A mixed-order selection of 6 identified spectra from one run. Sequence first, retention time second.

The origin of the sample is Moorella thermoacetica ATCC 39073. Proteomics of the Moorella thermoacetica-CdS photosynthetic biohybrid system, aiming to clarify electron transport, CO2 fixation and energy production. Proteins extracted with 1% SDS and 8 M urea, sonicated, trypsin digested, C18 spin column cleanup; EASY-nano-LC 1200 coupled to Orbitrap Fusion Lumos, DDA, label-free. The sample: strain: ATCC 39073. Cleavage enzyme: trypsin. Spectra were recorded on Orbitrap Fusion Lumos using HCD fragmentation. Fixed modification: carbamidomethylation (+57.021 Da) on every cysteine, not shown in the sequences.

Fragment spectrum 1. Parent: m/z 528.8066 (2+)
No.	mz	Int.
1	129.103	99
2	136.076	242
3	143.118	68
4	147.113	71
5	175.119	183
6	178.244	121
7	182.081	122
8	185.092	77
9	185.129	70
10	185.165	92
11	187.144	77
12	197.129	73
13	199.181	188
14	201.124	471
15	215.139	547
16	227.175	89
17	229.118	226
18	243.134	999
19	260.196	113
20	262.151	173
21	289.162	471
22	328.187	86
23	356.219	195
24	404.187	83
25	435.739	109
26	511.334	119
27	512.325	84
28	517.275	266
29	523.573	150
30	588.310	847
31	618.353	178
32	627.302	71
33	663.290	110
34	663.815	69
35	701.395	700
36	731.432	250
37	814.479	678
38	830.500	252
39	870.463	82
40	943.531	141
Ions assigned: y1 +R at 175.119; y2 +N at 289.162; y3 +D at 404.187; y4 +L at 517.275; y5 +A at 588.310; y6 +I at 701.395; y7 +I at 814.479; b2 +LE at 243.134; b3 +I at 356.219; a2 at 215.139; int(IA) at 185.129; int(II-CO) at 199.181; int(LD-CO) at 201.124; int(II) at 227.175; int(LD) at 229.118
First choice: LEIIALDNR
ID confidence: 0.99
RT (min): 63.7

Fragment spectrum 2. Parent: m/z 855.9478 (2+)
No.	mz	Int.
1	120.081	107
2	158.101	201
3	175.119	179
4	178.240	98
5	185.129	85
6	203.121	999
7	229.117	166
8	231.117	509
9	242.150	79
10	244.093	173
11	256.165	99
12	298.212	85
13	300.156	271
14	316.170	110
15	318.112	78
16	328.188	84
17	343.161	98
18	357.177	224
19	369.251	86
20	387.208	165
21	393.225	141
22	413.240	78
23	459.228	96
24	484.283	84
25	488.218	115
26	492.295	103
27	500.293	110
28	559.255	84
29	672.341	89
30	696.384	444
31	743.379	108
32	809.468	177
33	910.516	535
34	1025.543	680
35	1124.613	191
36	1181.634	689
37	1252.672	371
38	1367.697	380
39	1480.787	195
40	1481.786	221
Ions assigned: y1 +R at 175.119; y3 +FA at 393.225; y4 +V at 492.295; y6 +GF at 696.384; y7 +L at 809.468; y8 +T at 910.516; y9 +D at 1025.543; y10 +V at 1124.613; y11 +G at 1181.634; y12 +A at 1252.672; y13 +D at 1367.697; y14 +L at 1480.787; b2 +MV at 231.117; b4 +LD at 459.228; a2 at 203.121; int(LD) at 229.117; int(DAG) at 244.093; int(LDA) at 300.156; int(VLD) at 328.188; int(DAGV) at 343.161; int(LDAG) at 357.177; immonium F at 120.081; y14 iso1 at 1481.786
First choice: MVLDAGVDTLGFVFAR
ID confidence: 0.99
RT (min): 106.4

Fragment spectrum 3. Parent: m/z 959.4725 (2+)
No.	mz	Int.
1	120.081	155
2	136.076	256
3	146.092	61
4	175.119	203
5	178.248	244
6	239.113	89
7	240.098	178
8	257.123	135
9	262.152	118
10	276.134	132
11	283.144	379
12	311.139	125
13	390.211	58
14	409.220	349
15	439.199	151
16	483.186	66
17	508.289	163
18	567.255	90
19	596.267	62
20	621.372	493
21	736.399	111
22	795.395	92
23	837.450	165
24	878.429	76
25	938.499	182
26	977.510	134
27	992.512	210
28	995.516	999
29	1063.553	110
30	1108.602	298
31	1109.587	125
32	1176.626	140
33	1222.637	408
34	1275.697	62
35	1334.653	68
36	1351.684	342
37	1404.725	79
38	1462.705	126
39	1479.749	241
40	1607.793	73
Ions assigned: y1 +R at 175.119; y2 +S at 262.152; y3 +F at 409.220; y4 +V at 508.289; y5 +L at 621.372; y6 +D at 736.399; y7 +T at 837.450; y8 +T at 938.499; y9 +G at 995.516; y10 +L at 1108.602; y11 +N at 1222.637; y12 +E at 1351.684; y13 +Q at 1479.749; y14 +Q at 1607.793; b2 +YF at 311.139; b3 +Q at 439.199; b4 +Q at 567.255; y9-H2O at 977.510; y12-NH3 at 1334.653; y13-NH3 at 1462.705; y14-H2O(2+) at 795.395; a2 at 283.144; int(QQ) at 257.123; int(FQ) at 276.134; immonium F at 120.081; immonium Y at 136.076
First choice: YFQQENLGTTDLVFSR
ID confidence: 0.99
RT (min): 84.1

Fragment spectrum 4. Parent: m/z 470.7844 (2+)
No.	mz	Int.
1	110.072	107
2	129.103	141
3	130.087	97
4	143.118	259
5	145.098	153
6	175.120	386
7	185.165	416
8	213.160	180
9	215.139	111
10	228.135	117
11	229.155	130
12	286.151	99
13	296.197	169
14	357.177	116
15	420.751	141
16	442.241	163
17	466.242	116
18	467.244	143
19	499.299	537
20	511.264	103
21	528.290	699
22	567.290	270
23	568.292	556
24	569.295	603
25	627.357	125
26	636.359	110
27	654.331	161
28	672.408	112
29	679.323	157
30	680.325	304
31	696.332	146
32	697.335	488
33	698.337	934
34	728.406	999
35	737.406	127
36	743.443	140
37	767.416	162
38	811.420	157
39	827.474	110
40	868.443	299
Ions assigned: y1 +R at 175.120; y5 at 528.290; y6 +V at 627.357; y7 +T at 728.406; y8 +V at 827.474; b2 +IV at 213.160; y3-NH3 at 286.151; y5-NH3 at 511.264; b3-H2O at 296.197; a2 at 185.165
First choice: IVTVPQGAR
ID confidence: 0.99
RT (min): 21.9

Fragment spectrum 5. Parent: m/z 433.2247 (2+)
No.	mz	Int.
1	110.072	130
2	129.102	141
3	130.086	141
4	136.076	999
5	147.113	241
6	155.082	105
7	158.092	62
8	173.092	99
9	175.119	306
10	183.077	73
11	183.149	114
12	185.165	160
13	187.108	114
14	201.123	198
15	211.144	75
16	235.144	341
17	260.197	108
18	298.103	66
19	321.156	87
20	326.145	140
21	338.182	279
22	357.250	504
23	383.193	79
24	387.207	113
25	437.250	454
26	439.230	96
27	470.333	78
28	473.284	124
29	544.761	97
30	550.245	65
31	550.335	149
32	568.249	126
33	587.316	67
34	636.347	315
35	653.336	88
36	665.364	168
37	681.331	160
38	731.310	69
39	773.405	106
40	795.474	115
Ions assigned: y1 +R at 175.119; y2 +Y at 338.182; y3 +V at 437.250; y4 +I at 550.335; y5 +D at 665.364; y1-NH3 at 158.092; y2-NH3 at 321.156; b2-H2O at 183.077; b3-H2O at 298.103; a2 at 173.092; immonium Y at 136.076
First choice: EADIVYR
ID confidence: 0.99
RT (min): 23.9

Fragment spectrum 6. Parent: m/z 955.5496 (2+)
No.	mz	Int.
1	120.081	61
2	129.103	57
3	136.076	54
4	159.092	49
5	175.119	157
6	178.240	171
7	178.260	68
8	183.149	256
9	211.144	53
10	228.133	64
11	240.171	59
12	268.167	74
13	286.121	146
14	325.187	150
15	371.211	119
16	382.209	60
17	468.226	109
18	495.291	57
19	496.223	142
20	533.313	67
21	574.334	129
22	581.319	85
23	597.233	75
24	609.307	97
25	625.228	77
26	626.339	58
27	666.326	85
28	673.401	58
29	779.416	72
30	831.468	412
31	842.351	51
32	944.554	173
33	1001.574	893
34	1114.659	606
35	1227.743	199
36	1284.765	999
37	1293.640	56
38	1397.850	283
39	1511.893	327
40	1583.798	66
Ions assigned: y1 +R at 175.119; y6 at 574.334; y7 +V at 673.401; y9 +GT at 831.468; y10 +L at 944.554; y11 +G at 1001.574; y12 +L at 1114.659; y13 +L at 1227.743; y14 +G at 1284.765; y15 +L at 1397.850; y16 +N at 1511.893; b3 +MGP at 286.121; b6 +INL at 626.339; b5-NH3 at 496.223; b6-NH3 at 609.307; b7-NH3 at 666.326; b8-NH3 at 779.416; int(PI-CO) at 183.149; int(PI) at 211.144; int(IN) at 228.133; int(GPI) at 268.167; int(PIN) at 325.187; int(GPIN) at 382.209; int(PINLG) at 495.291
First choice: MGPINLGLLGLGTVGSGVVR
ID confidence: 0.99
RT (min): 105.8